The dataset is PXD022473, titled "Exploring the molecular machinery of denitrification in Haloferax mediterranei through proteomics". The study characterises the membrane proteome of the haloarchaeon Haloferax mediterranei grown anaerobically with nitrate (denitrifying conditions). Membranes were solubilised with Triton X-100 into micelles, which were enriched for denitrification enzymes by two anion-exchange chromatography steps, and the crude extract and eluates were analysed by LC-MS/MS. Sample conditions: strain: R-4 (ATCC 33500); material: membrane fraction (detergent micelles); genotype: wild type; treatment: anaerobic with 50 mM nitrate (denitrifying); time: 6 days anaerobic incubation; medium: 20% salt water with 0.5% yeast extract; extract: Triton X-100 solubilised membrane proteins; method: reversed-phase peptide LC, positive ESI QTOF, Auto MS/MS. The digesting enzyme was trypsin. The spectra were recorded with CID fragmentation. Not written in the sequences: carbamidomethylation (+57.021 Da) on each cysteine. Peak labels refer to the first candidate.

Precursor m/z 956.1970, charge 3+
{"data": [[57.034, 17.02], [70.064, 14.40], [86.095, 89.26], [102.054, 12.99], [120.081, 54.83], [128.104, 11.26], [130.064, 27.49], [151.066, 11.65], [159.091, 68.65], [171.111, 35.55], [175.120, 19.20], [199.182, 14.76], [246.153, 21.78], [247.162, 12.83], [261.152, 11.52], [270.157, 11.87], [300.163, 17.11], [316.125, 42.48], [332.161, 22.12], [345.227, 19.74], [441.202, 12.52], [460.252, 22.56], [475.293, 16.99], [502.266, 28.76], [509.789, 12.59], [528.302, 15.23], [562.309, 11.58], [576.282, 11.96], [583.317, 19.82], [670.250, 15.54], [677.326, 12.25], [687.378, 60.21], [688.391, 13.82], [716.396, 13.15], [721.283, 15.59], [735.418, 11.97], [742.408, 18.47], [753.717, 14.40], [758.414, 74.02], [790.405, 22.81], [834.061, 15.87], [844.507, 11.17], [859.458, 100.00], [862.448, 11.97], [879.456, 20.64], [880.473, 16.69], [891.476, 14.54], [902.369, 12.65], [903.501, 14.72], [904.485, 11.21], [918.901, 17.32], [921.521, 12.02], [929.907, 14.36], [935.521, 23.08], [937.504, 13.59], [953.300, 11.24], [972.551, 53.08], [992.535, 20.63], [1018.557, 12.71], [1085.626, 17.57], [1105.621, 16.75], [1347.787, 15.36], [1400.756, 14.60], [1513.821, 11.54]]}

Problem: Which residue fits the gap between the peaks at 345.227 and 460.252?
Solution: The gap amounts to 115.025; the matching residue is aspartate (D) at residue mass 115.027.

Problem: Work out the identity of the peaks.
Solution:
y1 +R	175.120
y2 +A	246.153
y3 +V	345.227
y4 +D	460.252
y6 +NI	687.378
y7 +A	758.414
y8 +T	859.458
y9 +L	972.551
y10 +L	1085.626
y12 +WE	1400.756
y13 +L	1513.821
b2 +VA	171.111
b5 +PYA	502.266
b7 +TL	716.396
b8 +Y	879.456
b9 +L	992.535
b10 +L	1105.621
internal APY	332.161
internal LLTF	475.293
internal FLWE	576.282
Imm-P	70.064
Imm-L/I	86.095
Imm-E	102.054
Imm-F	120.081
Imm-W	159.091

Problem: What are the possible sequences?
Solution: VAPYATLYLLTFLWELLTANIDVAR (prob. 0.99)

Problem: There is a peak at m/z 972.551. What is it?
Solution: Peak at m/z 972.551, assigned y9: the last 9 residues (LTANIDVAR), charge 1+.

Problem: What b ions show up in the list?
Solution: b2, b5, b7, b8, b9 and b10.